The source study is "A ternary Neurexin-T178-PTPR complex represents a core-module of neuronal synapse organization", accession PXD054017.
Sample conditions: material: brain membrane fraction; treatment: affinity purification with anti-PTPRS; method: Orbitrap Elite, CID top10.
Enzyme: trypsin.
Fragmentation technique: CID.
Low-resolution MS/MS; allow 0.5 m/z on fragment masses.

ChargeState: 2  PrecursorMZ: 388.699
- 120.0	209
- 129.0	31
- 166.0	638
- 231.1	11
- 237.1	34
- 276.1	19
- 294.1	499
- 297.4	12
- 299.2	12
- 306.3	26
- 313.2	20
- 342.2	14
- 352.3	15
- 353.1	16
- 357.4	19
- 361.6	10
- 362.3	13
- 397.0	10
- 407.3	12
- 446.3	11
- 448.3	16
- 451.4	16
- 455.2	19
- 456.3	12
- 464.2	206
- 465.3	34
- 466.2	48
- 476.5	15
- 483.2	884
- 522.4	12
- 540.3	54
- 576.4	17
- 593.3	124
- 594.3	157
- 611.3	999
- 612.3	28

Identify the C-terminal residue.
Phenylalanine, written F.

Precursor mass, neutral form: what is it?
With 1.00728 as the proton mass, (m/z − 1.00728) × 2 = 775.383 Da.

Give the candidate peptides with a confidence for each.
- SPQGLGAF - 0.99

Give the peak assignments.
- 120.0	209 immonium F
- 129.0	31 unassigned
- 166.0	638 y1
- 231.1	11 unassigned
- 237.1	34 y2
- 276.1	19 unassigned
- 294.1	499 y3
- 297.4	12 unassigned
- 299.2	12 unassigned
- 306.3	26 unassigned
- 313.2	20 unassigned
- 342.2	14 unassigned
- 352.3	15 unassigned
- 353.1	16 unassigned
- 357.4	19 unassigned
- 361.6	10 unassigned
- 362.3	13 unassigned
- 397.0	10 unassigned
- 407.3	12 unassigned
- 446.3	11 unassigned
- 448.3	16 unassigned
- 451.4	16 unassigned
- 455.2	19 unassigned
- 456.3	12 unassigned
- 464.2	206 y5
- 465.3	34 unassigned
- 466.2	48 b5-NH3
- 476.5	15 unassigned
- 483.2	884 b5
- 522.4	12 unassigned
- 540.3	54 b6
- 576.4	17 unassigned
- 593.3	124 b7-H2O
- 594.3	157 b7-NH3
- 611.3	999 b7
- 612.3	28 b7 isotope

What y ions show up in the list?
y1, y2, y3 and y5.

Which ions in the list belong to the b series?
b5, b6 and b7.

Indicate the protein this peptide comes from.
Receptor-type tyrosine-protein phosphatase S (Ptprs, B0V2N1, Mus musculus), residues 585 to 592; the same sequence is also encoded elsewhere (other genes: 4).